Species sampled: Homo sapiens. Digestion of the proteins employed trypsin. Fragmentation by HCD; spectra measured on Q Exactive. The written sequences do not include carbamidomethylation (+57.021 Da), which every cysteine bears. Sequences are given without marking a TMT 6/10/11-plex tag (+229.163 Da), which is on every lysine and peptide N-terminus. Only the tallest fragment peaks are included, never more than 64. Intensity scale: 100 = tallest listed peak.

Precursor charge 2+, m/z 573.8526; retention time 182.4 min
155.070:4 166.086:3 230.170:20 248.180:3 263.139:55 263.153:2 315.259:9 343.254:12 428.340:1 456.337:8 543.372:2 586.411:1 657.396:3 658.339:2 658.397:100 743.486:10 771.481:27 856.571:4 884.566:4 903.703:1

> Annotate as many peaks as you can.
166.086 -> y1 +F; 263.139 -> y2 +P; 343.254 -> b1 +I; 456.337 -> b2 +L; 543.372 -> b3 +S; 658.397 -> b4 +D; 771.481 -> b5 +L; 884.566 -> b6 +L; 315.259 -> a1; 428.340 -> a2; 743.486 -> a5; 856.571 -> a6; 230.170 -> cleaved tag

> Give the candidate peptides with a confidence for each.
1. ILSDLLPF (0.99)

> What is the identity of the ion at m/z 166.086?
The peak at m/z 166.086 is the ion y1, which here means the last residue (F), charge 1+.

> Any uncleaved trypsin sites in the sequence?
None present.

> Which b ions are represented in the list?
b1, b2, b3, b4, b5 and b6.

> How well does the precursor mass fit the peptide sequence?
+0.6 ppm, based on a calculated m/z of 573.8522.